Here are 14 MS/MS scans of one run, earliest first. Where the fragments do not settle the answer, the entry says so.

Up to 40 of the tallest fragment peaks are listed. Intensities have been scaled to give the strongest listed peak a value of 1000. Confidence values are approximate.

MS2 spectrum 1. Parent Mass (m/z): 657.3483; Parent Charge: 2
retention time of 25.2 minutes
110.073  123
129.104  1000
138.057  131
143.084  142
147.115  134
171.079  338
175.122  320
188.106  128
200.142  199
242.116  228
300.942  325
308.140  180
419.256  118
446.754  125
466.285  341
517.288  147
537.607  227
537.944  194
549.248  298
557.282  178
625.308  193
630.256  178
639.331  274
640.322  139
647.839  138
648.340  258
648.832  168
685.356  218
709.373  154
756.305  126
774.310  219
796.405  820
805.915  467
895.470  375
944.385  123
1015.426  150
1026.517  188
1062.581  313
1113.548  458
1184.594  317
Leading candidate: KASMVSAGDYKR as its M+1 isotope
Confidence in the match: confident, 99%
Explained intensity: 38% | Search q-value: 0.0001
Explained peaks: 175.122 = y1, 466.285 = y3, 709.373 = y6, 796.405 = y7, 895.470 = y8, 1026.517 = y9, 1113.548 = y10, 557.282 = y10 2+, 1184.594 = y11, 200.142 = b2, 517.288 = b5, 647.839 = p-H2O 2+, 648.340 = p-NH3 2+

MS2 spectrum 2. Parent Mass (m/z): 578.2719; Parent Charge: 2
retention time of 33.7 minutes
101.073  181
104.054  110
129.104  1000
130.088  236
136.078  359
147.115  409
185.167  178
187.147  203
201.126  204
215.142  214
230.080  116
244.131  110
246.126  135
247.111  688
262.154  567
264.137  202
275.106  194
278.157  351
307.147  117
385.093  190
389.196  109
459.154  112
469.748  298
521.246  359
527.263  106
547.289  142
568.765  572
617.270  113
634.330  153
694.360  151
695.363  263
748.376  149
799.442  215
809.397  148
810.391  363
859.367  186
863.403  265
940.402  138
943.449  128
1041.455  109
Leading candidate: QYDNINEMK as its M+1 isotope
Confidence in the match: confident, 99%
Explained intensity: 49% | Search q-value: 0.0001
Explained peaks: 147.115 = y1, 278.157 = y2, 521.246 = y4, 634.330 = y5, 748.376 = y6, 863.403 = y7, 129.104 = y1-H2O, 130.088 = y1-NH3, 275.106 = b2-NH3, 617.270 = b5-NH3, 859.367 = b7-H2O, 101.073 = a1, 264.137 = a2, 568.765 = p-H2O 2+, 104.054 = imm(M), 136.078 = imm(Y)

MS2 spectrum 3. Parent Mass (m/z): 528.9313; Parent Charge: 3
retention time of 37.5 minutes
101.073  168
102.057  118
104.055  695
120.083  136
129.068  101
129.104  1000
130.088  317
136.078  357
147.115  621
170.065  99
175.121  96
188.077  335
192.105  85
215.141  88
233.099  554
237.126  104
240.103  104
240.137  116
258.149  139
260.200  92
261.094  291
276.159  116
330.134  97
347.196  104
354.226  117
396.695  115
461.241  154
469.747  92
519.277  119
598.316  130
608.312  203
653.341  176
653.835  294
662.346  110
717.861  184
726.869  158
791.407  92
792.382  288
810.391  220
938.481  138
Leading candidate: MEQGTVKWFNSEK as its M+1 isotope
Confidence in the match: confident, 99%
Explained intensity: 72% | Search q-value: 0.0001
Explained peaks: 147.115 = y1, 276.159 = y2, 810.391 = y6, 938.481 = y7, 469.747 = y7 2+, 519.277 = y8 2+, 598.316 = y10 2+, 662.346 = y11 2+, 726.869 = y12 2+, 261.094 = b2, 129.104 = y1-H2O, 130.088 = y1-NH3, 258.149 = y2-H2O, 792.382 = y6-H2O, 396.695 = y6-H2O 2+, 653.341 = y11-H2O 2+, 653.835 = y11-NH3 2+, 717.861 = y12-H2O 2+, 233.099 = a2, 101.073 = imm(Q), 102.057 = imm(E), 104.055 = imm(M), 120.083 = imm(F)

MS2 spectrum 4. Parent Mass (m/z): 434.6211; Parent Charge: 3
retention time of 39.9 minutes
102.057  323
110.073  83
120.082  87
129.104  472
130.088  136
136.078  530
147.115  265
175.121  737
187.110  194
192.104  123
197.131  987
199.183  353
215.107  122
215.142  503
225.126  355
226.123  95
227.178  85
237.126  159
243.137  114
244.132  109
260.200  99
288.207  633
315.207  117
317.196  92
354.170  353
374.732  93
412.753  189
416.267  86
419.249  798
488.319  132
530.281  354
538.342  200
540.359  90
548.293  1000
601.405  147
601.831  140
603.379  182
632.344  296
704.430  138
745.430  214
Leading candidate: LILTLHAPKPAK
Confidence in the match: leaning, 80%
Explained peaks: 147.115 = y1, 315.207 = y3, 540.359 = y5, 374.732 = y7 2+, 538.342 = y10 2+, 227.178 = b2, 129.104 = y1-H2O, 130.088 = y1-NH3, 199.183 = a2, 110.073 = imm(H)

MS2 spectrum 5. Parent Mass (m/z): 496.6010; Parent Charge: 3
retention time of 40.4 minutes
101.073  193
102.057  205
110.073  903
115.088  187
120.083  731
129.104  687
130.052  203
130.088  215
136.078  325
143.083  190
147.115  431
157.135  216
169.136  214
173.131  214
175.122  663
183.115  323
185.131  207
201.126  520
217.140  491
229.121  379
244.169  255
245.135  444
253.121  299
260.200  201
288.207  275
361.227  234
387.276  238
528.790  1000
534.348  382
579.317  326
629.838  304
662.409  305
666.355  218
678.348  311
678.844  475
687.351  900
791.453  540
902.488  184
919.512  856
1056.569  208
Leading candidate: IDTTHQEQFVLR as its M+1 isotope
Confidence in the match: confident, 99%
Explained intensity: 64% | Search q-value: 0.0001
Explained peaks: 175.122 = y1, 288.207 = y2, 387.276 = y3, 534.348 = y4, 662.409 = y5, 791.453 = y6, 919.512 = y7, 1056.569 = y8, 528.790 = y8 2+, 579.317 = y9 2+, 629.838 = y10 2+, 687.351 = y11 2+, 229.121 = b2, 902.488 = y7-NH3, 678.348 = y11-H2O 2+, 678.844 = y11-NH3 2+, 201.126 = a2, 101.073 = imm(Q), 102.057 = imm(E), 110.073 = imm(H), 120.083 = imm(F)

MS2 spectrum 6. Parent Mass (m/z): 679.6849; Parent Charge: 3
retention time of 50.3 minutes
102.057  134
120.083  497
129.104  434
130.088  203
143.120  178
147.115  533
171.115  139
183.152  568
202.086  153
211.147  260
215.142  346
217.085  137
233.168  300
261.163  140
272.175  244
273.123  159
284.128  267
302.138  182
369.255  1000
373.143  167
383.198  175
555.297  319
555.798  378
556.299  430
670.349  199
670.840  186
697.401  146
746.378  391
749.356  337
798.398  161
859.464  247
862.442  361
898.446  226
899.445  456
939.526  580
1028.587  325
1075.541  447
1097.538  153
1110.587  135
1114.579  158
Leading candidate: AKEASFDIVSEINQEEVK as its M+1 isotope
Confidence in the match: fairly confident, 90%
Explained intensity: 32% | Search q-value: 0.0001
Explained peaks: 147.115 = y1, 746.378 = y6, 859.464 = y7, 1075.541 = y9, 749.356 = b7, 862.442 = b8, 129.104 = y1-H2O, 130.088 = y1-NH3, 383.198 = b4-NH3, 102.057 = imm(E), 120.083 = imm(F)

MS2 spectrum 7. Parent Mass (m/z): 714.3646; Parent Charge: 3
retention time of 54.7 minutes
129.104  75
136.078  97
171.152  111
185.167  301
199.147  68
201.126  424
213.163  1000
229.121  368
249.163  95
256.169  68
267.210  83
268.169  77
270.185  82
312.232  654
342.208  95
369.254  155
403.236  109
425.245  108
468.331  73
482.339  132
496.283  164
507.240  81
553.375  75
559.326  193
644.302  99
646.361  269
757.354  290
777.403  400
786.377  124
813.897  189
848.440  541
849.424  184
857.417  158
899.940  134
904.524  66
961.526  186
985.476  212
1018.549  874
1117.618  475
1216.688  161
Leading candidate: DILTALGEDNIQAAAHC[Carbamidomethyl]ATR as its M+1 isotope
Confidence in the match: fairly confident, 90%
Explained intensity: 29% | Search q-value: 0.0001
Explained peaks: 507.240 = y4, 644.302 = y5, 786.377 = y7, 857.417 = y8, 985.476 = y9, 757.354 = y14 2+, 813.897 = y15 2+, 849.424 = y16 2+, 899.940 = y17 2+, 229.121 = b2, 342.208 = b3, 425.245 = b4-H2O, 496.283 = b5-H2O, 201.126 = a2

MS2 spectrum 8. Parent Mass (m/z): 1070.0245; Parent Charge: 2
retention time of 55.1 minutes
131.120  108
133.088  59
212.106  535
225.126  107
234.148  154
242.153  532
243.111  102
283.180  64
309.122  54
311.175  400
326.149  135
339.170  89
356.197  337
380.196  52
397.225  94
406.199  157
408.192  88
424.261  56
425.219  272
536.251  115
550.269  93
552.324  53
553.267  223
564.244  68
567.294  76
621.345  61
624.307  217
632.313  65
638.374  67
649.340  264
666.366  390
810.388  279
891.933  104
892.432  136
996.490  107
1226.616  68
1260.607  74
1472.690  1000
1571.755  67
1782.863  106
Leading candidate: LQNPNVPDTYSVWAFGDSK as its M+1 isotope
Confidence in the match: confident, 99%
Explained intensity: 86% | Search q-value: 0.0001
Explained peaks: 234.148 = y2, 406.199 = y4, 553.267 = y5, 624.307 = y6, 810.388 = y7, 996.490 = y9, 1260.607 = y11, 1472.690 = y13, 1571.755 = y14, 1782.863 = y16, 891.933 = y16 2+, 242.153 = b2, 356.197 = b3, 567.294 = b5, 666.366 = b6, 892.432 = y8-NH3, 225.126 = b2-NH3, 339.170 = b3-NH3, 550.269 = b5-NH3, 649.340 = b6-NH3, 638.374 = a6, 212.106 = NP internal, 243.111 = QN internal, 311.175 = PNV internal, 326.149 = NPN internal, 425.219 = NPNV internal

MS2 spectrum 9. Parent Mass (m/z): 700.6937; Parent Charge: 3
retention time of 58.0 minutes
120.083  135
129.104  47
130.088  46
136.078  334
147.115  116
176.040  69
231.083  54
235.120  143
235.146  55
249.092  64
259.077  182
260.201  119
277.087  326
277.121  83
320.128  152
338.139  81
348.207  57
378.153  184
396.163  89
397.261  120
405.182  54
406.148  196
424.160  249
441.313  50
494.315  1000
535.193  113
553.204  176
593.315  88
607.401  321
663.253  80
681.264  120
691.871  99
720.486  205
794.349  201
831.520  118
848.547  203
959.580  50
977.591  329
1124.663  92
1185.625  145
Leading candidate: SSYVGFTATPFANIMIDHK as its M+1 isotope
Confidence in the match: tentative, 40%
Explained peaks: 147.115 = y1, 1185.625 = y10, 593.315 = y10 2+, 338.139 = b3, 130.088 = y1-NH3, 320.128 = b3-H2O, 120.083 = imm(F), 136.078 = imm(Y)

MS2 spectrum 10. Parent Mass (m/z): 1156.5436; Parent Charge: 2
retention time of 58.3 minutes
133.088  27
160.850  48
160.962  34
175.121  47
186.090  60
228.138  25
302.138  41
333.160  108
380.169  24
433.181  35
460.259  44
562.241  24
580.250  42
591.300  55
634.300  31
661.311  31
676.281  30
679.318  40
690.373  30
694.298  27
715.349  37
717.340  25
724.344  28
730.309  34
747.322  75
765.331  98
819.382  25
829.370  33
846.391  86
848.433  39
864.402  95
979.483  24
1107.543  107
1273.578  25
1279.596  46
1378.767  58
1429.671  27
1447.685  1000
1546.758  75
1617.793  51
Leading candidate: GQFMTEAVPAGDGAMSAVMGLDR as its M+1 isotope
Confidence in the match: confident, 99%
Explained intensity: 81% | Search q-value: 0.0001
Explained peaks: 175.121 = y1, 460.259 = y4, 591.300 = y5, 690.373 = y6, 848.433 = y8, 979.483 = y9, 1107.543 = y11, 1279.596 = y13, 1447.685 = y15, 724.344 = y15 2+, 1546.758 = y16, 1617.793 = y17, 186.090 = b2, 333.160 = b3, 694.298 = b6, 765.331 = b7, 864.402 = b8, 1429.671 = y15-H2O, 676.281 = b6-H2O, 747.322 = b7-H2O, 846.391 = b8-H2O, 302.138 = TEA internal, 380.169 = FMT internal, 433.181 = MTEA internal

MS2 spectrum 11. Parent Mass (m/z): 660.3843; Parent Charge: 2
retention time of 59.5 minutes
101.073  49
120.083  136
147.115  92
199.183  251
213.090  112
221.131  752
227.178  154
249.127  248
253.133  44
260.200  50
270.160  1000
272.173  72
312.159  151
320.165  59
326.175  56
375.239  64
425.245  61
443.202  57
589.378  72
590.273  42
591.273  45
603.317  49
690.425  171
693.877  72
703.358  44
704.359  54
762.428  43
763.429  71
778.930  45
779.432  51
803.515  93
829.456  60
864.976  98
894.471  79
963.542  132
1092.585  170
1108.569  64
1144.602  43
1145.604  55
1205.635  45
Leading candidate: LLEC[Carbamidomethyl]LTTIISR as its M+1 isotope
Confidence in the match: tentative, 50%
Competing matches: LLEC[Carbamidomethyl]LTTILSR as its M+1 isotope - tentative, 50%
Explained peaks for the first candidate: 375.239 = y3, 589.378 = y5, 690.425 = y6, 803.515 = y7, 963.542 = y8, 1092.585 = y9, 227.178 = b2, 199.183 = a2

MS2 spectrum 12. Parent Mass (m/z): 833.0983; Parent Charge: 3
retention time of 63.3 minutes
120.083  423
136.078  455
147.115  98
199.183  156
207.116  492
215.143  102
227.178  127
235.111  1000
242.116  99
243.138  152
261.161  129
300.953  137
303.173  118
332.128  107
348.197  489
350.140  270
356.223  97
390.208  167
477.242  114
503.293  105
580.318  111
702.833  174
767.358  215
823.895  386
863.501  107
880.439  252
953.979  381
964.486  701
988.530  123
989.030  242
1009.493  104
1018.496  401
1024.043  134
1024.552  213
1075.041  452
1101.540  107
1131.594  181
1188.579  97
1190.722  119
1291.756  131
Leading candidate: YAILEFLIESESHPTADEIYR as its M+1 isotope
Confidence in the match: confident, 99%
Explained intensity: 77% | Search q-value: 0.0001
Explained peaks: 580.318 = y4, 964.486 = y8, 1101.540 = y9, 1188.579 = y10, 702.833 = y12 2+, 767.358 = y13 2+, 823.895 = y14 2+, 880.439 = y15 2+, 953.979 = y16 2+, 1018.496 = y17 2+, 1075.041 = y18 2+, 235.111 = b2, 348.197 = b3, 1009.493 = y17-H2O 2+, 207.116 = a2, 199.183 = IL-CO internal, 215.143 = LE-CO internal, 227.178 = IL internal, 243.138 = LE internal, 261.161 = FL internal, 356.223 = ILE internal, 390.208 = LEF internal, 503.293 = ILEF internal, 120.083 = imm(F), 136.078 = imm(Y)

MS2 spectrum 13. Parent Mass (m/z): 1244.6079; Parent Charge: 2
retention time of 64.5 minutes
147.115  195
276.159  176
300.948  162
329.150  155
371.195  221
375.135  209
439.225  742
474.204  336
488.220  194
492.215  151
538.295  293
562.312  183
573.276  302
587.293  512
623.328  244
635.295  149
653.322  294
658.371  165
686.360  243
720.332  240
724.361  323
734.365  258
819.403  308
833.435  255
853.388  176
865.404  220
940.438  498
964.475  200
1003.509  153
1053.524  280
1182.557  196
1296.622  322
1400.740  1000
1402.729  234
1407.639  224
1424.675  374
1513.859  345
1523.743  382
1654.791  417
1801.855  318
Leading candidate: VVGDMALFMVQNELSEADVYEK as its M+1 isotope
Confidence in the match: confident, 99%
Explained intensity: 55% | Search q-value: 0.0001
Explained peaks: 147.115 = y1, 276.159 = y2, 439.225 = y3, 538.295 = y4, 653.322 = y5, 724.361 = y6, 940.438 = y8, 1053.524 = y9, 1296.622 = y11, 1424.675 = y12, 1523.743 = y13, 1654.791 = y14, 1801.855 = y15, 371.195 = b4, 573.276 = b6, 686.360 = b7, 833.435 = b8, 964.475 = b9, 1407.639 = y12-NH3, 658.371 = a7, 375.135 = GDMA internal

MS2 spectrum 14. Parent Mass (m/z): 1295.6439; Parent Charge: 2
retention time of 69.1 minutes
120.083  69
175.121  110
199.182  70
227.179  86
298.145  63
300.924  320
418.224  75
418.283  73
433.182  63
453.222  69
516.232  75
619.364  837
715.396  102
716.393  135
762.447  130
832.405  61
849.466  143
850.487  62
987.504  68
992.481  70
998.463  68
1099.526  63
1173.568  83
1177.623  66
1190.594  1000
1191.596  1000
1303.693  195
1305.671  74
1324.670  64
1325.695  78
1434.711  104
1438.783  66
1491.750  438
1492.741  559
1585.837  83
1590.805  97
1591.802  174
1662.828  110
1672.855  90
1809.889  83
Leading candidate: LDSVMSFFAVGMIPTGSNDPYALR as its M+2 isotope
Confidence in the match: fairly confident, 90%
Explained intensity: 69% | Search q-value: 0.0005
Explained peaks: 175.121 = y1, 619.364 = y5, 992.481 = y9, 1190.594 = y11, 1303.693 = y12, 1434.711 = y13, 1491.750 = y14, 1590.805 = y15, 998.463 = b9, 1173.568 = y11-NH3, 298.145 = b3-H2O, 433.182 = DSVM internal, 120.083 = imm(F), 1191.596 = y11 M+1, 1492.741 = y14 M+1, 1591.802 = y15 M+1

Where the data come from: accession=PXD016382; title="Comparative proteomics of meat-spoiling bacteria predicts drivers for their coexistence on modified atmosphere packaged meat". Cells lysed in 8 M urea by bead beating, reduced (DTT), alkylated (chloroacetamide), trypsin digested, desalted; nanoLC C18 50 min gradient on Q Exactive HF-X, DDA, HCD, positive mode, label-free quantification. Conditions of this sample: material: bacterial cells; medium: meat simulation medium; time: exponential growth phase. The proteins underwent trypsin digestion. Acquisition details: instrument Q Exactive HF-X, fragmentation HCD.